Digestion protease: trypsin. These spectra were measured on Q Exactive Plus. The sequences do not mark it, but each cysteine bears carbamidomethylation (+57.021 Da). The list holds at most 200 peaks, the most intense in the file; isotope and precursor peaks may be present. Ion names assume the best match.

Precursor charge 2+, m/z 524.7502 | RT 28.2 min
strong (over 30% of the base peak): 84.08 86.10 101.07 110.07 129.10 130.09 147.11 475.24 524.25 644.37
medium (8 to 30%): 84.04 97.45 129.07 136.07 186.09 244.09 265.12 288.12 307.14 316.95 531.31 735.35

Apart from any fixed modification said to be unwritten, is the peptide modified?
Yes. What should be reported: oxidation on M6.

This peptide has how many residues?
Residues: 10.

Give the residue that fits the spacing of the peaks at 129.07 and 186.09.
Difference 57.02, in line with glycine (G) (residue mass 57.02).

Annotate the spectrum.
147.11 y1 +K | 307.14 y2 +C | 475.24 y4 +PA | 735.35 y6 +IM[Oxidation] | 129.07 b2 +GA | 186.09 b3 +G | 129.10 y1-H2O | 130.09 y1-NH3 | 101.07 a2 | 84.04 immonium Q-NH3 | 84.08 immonium K-NH3 | 86.10 immonium L/I

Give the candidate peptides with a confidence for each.
  GAGQIM[Oxidation]PACK 0.99

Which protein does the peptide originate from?
Elongation factor 2, putative (PBANKA_1314800, A0A509AQB1), residues 691 to 700.